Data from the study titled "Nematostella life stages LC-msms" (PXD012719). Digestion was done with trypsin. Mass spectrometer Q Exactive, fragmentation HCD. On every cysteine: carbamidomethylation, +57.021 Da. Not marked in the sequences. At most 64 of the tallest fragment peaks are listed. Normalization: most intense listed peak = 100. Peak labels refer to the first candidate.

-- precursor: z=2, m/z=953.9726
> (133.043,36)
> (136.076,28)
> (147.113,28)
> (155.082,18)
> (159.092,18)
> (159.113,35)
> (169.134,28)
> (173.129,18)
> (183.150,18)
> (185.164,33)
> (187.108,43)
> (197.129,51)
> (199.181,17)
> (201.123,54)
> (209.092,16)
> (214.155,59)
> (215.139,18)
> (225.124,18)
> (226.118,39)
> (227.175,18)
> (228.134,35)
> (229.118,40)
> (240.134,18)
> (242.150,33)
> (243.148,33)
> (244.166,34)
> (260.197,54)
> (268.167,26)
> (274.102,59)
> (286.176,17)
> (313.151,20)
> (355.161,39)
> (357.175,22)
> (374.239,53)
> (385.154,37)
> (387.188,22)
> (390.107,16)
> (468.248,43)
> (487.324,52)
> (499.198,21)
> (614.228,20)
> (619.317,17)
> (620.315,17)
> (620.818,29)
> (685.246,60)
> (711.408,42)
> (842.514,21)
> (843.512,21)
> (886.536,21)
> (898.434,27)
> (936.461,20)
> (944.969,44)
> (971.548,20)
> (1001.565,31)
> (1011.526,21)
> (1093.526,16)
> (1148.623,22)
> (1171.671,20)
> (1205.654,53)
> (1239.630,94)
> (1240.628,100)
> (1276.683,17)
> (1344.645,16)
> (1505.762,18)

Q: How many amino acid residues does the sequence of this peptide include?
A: The peptide has 17 residues.

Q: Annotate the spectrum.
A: y2 = 260.197 | y3 = 374.239 | y4 = 487.324 | y8 = 886.536 | y9 = 1001.565 | y10 = 1148.623 | y11 = 1205.654 | y12 = 1276.683 | y14 = 1505.762 | b2 = 242.150 | b2-17 = 225.124 | b3-17 = 385.154 | b4-18 = 499.198 | b5-17 = 614.228 | a2 = 214.155 | p-18^2 = 944.969 | int(CDN) = 390.107 | immonium C(cam) = 133.043

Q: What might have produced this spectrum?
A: QLCDNAGFDATNILNKL (prob. 99%)

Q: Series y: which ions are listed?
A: y2, y3, y4, y8, y9, y10, y11, y12 and y14.

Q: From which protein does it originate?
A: T-complex protein 1 subunit eta (NEMVEDRAFT_v1g238513, A7RIF0), residues 447 to 463.

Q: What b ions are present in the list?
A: b2.